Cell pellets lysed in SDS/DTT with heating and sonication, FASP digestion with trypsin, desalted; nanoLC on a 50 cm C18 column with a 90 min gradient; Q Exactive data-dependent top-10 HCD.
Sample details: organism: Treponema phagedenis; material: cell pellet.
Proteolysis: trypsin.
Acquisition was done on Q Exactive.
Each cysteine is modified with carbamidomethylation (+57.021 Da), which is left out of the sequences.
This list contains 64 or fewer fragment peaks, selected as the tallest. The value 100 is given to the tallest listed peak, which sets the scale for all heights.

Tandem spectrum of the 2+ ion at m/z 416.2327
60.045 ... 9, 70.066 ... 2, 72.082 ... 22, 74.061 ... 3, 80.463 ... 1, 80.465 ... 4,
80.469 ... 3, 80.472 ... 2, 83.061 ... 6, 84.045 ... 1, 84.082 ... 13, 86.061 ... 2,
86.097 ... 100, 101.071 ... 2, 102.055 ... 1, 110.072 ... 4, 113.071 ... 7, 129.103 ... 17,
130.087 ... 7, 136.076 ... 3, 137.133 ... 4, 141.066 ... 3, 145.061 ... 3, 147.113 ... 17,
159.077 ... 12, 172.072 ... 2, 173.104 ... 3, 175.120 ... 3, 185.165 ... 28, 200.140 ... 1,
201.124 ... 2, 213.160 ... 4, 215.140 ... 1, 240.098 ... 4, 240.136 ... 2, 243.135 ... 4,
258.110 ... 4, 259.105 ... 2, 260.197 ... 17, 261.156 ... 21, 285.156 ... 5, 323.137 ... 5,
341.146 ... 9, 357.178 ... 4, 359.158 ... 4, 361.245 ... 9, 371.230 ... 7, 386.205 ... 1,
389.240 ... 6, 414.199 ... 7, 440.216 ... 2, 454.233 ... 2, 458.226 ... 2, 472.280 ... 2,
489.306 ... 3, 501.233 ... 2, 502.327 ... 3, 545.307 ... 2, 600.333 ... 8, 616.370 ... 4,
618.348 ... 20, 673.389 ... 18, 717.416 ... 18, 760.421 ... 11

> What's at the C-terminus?
K, lysine.

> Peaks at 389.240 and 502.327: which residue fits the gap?
Gap 113.087: leucine or isoleucine (L/I), residue mass 113.084.

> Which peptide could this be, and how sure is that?
ASGNIEIK [99%]

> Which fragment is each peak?
86.097 -> imm(L/I), 673.389 -> y6, 260.197 -> y2, 147.113 -> y1, 129.103 -> y1-H2O, 84.082 -> imm(K-NH3), 159.077 -> b2, 760.421 -> y7, 60.045 -> imm(S), 130.087 -> y1-NH3, 371.230 -> y3-H2O, 414.199 -> internal GNIE, 389.240 -> y3, 285.156 -> internal GNI, 616.370 -> y5, 243.135 -> internal IE, 357.178 -> internal NIE, 502.327 -> y4, 145.061 -> internal SG, 141.066 -> b2-H2O, 172.072 -> internal GN, 259.105 -> internal SGN, 84.045 -> imm(E-H2O), 215.140 -> internal IE-CO, 102.055 -> imm(E)
Further peaks fit a co-eluting peptide: IVEQTLK [z=2] - 213.160 -> b2, 361.245 -> y3, 489.306 -> y4, 618.348 -> y5, 717.416 -> y6